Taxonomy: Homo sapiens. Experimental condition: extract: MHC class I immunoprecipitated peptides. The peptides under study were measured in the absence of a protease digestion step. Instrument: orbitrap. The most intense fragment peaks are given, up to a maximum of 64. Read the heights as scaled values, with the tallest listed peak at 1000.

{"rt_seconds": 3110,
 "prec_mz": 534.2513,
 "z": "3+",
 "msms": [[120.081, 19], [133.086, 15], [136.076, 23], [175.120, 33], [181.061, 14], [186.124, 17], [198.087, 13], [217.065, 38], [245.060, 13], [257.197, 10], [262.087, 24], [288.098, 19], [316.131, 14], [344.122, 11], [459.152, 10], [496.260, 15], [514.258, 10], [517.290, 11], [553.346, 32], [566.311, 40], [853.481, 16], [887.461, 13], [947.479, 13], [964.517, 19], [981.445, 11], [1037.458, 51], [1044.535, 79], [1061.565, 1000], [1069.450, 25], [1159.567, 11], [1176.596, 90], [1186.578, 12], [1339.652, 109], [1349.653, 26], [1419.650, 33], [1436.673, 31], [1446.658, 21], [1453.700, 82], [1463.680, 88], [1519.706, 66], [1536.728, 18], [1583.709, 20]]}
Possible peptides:
* M(ox)NYDPNQRPFFR (99%)
PTMs: oxidation on M1
Molecular formula: C71H101N21O20S
Calculated monoisotopic mass: 1599.7252 Da
Precursor mass error: +4.3 ppm
Cleavages seen: 7 of 11
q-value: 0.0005
Species: Homo sapiens
Peaks accounted for:
ion	m/z
y1	175.120
y4	566.311
y7	964.517
y8	1061.565
y9	1176.596
y10	1339.652
y11	1453.700
b2	262.087
y7-NH3	947.479
y8-NH3	1044.535
y9-NH3	1159.567
y11-NH3	1436.673
b2-CH4SO	198.087
b2-NH3	245.060
Imm-F	120.081
Imm-Y	136.076